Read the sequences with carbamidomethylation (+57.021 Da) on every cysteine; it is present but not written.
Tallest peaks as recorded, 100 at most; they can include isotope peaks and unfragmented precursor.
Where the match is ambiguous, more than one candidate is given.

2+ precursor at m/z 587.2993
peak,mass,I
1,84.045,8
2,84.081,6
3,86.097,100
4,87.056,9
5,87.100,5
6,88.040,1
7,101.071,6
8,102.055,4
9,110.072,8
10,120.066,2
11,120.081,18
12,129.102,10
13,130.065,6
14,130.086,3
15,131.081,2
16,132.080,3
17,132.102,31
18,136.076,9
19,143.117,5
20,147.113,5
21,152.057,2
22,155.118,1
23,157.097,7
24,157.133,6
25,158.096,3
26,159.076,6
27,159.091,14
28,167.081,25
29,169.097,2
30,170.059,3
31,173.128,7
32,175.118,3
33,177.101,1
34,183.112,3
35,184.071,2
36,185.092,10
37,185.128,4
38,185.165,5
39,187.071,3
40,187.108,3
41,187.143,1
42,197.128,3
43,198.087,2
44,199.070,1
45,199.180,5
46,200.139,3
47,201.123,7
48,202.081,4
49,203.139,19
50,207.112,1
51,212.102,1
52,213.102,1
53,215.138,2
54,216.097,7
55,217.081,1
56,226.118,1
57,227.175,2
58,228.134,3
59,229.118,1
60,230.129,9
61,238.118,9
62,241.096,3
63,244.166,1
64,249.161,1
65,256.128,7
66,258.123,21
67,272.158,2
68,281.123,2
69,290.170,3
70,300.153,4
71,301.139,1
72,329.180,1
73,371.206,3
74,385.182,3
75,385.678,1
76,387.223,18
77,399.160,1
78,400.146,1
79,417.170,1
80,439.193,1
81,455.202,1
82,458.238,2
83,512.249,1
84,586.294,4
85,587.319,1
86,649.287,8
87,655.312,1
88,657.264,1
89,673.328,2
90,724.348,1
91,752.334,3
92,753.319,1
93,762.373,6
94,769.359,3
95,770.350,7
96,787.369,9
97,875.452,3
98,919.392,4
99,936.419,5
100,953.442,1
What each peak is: 84.045 imm Q-NH3 | 86.097 imm L/I | 87.056 imm N | 87.100 imm L/I iso1 | 101.071 imm Q | 131.081 int(SA-CO) | 132.102 y1 | 157.097 int(PS-CO) | 159.076 int(SA) | 159.091 imm W | 167.081 int(PS-H2O) | 173.128 int(LS-CO) | 183.112 int(LS-H2O) | 184.071 int(SN-H2O) | 185.092 int(PS) | 185.128 y2-H2O | 198.087 int(SQ-H2O) | 201.123 int(LS) | 202.081 int(SN) | 203.139 y2 | 212.102 int(NP) | 216.097 int(SQ) | 230.129 a2 | 238.118 int(PSA-H2O) | 256.128 int(PSA) | 258.123 b2 | 272.158 y3-H2O | 290.170 y3 | 329.180 int(LSQ) | 371.206 b3 | 387.223 y4 | 417.170 int(SQSN) | 458.238 b4 | 655.312 b6-H2O | 673.328 b6 | 769.359 b7-H2O | 770.350 b7-NH3 | 787.369 b7 | 953.442 b9-H2O
Peptide: WALSQSNPSAL
Conf.: 0.99
Calculated mass: 1172.5826 Da | Mass error: +1.2 ppm | Intensity explained: 65% | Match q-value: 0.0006 | Organism: Mus musculus | Precursor neutral mass: 1172.584 Da | Peptide ends: one end was not made by the enzyme

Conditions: Organism(s): Mus musculus. Sample conditions: strain: NOD; material: pancreatic islets. Protease for the digest: trypsin. The mass spectrometer used for acquisition was timsTOF. Peaks come from MaxQuant's processed lists, in which most multiply charged fragments are given as 1+.